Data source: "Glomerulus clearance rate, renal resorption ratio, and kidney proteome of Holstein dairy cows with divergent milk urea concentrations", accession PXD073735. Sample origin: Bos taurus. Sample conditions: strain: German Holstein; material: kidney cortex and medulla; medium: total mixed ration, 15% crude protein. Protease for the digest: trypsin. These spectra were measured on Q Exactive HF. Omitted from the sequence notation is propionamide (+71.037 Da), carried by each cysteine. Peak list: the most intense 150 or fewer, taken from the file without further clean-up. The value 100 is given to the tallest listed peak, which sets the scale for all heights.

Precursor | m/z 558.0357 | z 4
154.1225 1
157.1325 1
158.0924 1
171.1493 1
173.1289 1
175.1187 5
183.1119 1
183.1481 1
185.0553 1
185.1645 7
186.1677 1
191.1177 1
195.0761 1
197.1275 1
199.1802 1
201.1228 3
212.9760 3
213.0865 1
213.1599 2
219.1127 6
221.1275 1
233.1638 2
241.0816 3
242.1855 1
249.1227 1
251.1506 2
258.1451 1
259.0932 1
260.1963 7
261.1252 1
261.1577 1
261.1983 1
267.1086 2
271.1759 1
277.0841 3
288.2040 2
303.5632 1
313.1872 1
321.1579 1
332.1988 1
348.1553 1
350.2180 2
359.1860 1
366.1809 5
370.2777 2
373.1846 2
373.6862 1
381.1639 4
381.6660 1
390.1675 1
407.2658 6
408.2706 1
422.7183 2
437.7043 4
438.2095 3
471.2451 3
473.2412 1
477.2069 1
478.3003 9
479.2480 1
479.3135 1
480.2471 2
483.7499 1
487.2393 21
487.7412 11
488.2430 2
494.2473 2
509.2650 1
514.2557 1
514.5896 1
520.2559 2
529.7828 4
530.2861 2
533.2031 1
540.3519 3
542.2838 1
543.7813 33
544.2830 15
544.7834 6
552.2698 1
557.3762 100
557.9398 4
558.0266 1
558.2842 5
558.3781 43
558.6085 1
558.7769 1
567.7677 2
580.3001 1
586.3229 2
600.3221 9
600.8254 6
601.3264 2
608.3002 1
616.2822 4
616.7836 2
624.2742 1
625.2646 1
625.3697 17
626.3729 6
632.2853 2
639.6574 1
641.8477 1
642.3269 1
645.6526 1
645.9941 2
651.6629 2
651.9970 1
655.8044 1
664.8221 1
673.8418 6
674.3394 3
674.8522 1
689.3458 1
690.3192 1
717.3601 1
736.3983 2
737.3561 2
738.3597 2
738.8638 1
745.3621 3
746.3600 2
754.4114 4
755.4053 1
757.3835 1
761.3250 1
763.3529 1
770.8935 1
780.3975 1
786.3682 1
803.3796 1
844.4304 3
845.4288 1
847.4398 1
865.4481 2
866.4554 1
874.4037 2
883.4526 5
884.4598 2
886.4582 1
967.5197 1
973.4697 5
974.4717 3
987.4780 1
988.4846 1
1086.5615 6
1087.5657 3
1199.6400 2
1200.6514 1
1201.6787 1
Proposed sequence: VLHEEHVELLM(ox)EEFAFLK
Reliability: 99%
Runners-up: none
Modifications: oxidation on M11; Chemical formula: C103H157N23O30S; Precursor mass error: -2.3 ppm; Intensity explained: 48%; Protein: Biliverdin reductase A (BLVRA, A0AAA9T1Q1); Protein positions: 144-161; Taxon: Bos taurus; Residues the ladder does not order: V1-L2, L17-K18
Fragment ions: y2 260.1963; y3 407.2658; y4 478.3003; y5 625.3697; y5^2 313.1872; y6 754.4114; y7 883.4526; b2 213.1599; b3 350.2180; b5 608.3002; b6 745.3621; b6^2 373.1846; b6^3 249.1227; b7 844.4304; b7^2 422.7183; b8 973.4697; b8^2 487.2393; b9 1086.5615; b9^2 543.7813; b10 1199.6400; b10^2 600.3221; b11^2 673.8418; b12^2 738.3597; y2-H2O 242.1855; y6-H2O 736.3983; y7-H2O 865.4481; a2 185.1645; internal FA-CO 191.1177; internal FA 219.1127; internal FL-CO 233.1638; internal EE-H2O 241.0816; internal LH 251.1506; internal EE 259.0932; internal LM(ox) 261.1252; internal FL 261.1577; internal HE 267.1086; internal M(ox)E 277.0841; internal AFL 332.1988; internal EFA 348.1553; internal FAF 366.1809; internal LM(ox)E 390.1675; a2 iso1 186.1677; y2 iso1 261.1983; b6^2 iso1 373.6862; y3 iso1 408.2706; b8^2 iso1 487.7412; b8^2 iso2 488.2430; b9^2 iso1 544.2830; b9^2 iso2 544.7834; b10^2 iso1 600.8254; b10^2 iso2 601.3264; y5 iso1 626.3729; b11^2 iso1 674.3394; b12^2 iso1 738.8638; b6 iso1 746.3600; b7 iso1 845.4288; y7-H2O iso1 866.4554; y7 iso1 884.4598; b8 iso1 974.4717; b9 iso1 1087.5657; b10 iso1 1200.6514